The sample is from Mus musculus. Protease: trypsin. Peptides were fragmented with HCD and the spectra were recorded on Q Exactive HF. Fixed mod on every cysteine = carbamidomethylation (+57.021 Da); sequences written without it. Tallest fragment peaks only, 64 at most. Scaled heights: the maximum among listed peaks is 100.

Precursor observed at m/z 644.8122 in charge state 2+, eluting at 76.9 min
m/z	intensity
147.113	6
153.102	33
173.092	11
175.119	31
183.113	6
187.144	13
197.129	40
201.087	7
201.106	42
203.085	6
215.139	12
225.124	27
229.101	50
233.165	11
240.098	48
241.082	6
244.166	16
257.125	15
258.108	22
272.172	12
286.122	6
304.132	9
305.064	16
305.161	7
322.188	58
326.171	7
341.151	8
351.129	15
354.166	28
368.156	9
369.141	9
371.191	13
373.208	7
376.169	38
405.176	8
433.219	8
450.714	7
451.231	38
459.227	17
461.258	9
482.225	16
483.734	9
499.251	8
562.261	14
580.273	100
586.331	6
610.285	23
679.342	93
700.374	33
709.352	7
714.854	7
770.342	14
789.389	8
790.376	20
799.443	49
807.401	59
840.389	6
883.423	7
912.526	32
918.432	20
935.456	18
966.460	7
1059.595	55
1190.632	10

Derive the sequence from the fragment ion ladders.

The uncharged mass of the precursor at m/z 644.8122 (2+) is 1287.610 Da.

Reading the y ions from the C-terminus, with water plus a proton (19.018) as the start:
y1 175.119: +156.101 = R
y2 322.188: +147.069 = F
y3 451.231: +129.043 = E
y4 580.273: +129.042 = E
y5 679.342: +99.069 = V
y6 807.401: +128.059 = Q
y7 935.456: +128.055 = Q
Last y -> MH+ (whole peptide): 353.16 = a gap, not read here

b-ion ladder, read starting at the N-terminus, from a single proton (1.007):
b(n) 225.124: +224.117 = a gap, not read here
b(n) 354.166: +129.042 = E
b(n) 482.225: +128.059 = Q
b(n) 610.285: +128.060 = Q
b(n) 709.352: +99.067 = V

From these steps alone: [224.117 Da]EQQVEEFR.

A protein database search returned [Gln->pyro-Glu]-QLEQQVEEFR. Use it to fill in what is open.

224.117 Da is [Gln->pyro-Glu]-QL, whose residues add up to 224.116.
The whole peptide comes to 1287.610 Da, against 1287.610 measured.

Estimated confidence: 99%
Fragment assignments:
- 580.273: y4
- 679.342: y5
- 807.401: y6
- 322.188: y2
- 240.098: internal EQ-H2O
- 197.129: a2
- 451.231: y3
- 175.119: y1
- 354.166: b3
- 225.124: b2
- 610.285: b5
- 258.108: internal EQ
- 790.376: y6-NH3
- 918.432: y7-NH3
- 935.456: y7
- 459.227: y7-H2O 2+
- 482.225: b4
- 257.125: internal QQ
- 562.261: y4-H2O
- 371.191: internal LEQ
- 789.389: y6-H2O
- 499.251: internal LEQQ
- 433.219: y3-H2O
- 709.352: b6
- 305.161: y2-NH3
- 326.171: a3